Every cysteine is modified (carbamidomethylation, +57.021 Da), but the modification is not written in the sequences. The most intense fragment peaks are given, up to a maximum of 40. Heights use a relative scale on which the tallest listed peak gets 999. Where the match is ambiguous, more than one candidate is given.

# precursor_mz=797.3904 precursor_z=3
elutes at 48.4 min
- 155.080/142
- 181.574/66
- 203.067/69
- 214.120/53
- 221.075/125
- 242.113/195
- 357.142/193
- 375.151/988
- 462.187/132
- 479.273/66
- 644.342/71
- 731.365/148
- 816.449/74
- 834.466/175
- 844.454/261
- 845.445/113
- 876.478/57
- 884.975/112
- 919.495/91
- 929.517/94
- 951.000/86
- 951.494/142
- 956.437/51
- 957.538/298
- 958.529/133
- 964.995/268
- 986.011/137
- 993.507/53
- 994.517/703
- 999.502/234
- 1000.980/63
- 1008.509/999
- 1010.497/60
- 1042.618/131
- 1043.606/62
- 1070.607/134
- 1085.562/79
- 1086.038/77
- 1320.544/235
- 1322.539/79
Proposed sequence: RGLSTESILIPRQSETCSPGSD (fairly confident, 90%)
PTMs: only the fixed ones | Elemental formula: C97H164N30O38S | Monoisotopic mass: 2389.1544 Da | Precursor error: -2.1 ppm | Explained intensity: 69% | Bonds covered: 10 of 21 | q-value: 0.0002 | Measured neutral mass: 2389.149 Da
Peak identities: 1008.509 -> b18++, 375.151 -> y4, 957.538 -> b9, 964.995 -> b17++, 844.454 -> b8, 1320.544 -> y12, 999.502 -> b18-H2O++, 242.113 -> internal SPG, 357.142 -> y4-H2O, 834.466 -> b15++, 731.365 -> b7, 155.080 -> internal PG, 1070.607 -> b10, 462.187 -> y5, 221.075 -> y2, 884.975 -> b16++, 1085.562 -> b20++, 644.342 -> b6, 203.067 -> y2-H2O, 479.273 -> b9++, 876.478 -> b16-NH3++

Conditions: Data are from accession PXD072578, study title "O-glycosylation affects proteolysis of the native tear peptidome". Sample origin: Homo sapiens. The sample: material: tear fluid; extract: endogenous peptides (10 kDa filtrate). The spectra come from peptides that were not subjected to protease digestion. The measurements used Orbitrap Eclipse as the mass spectrometer and HCD for fragmentation.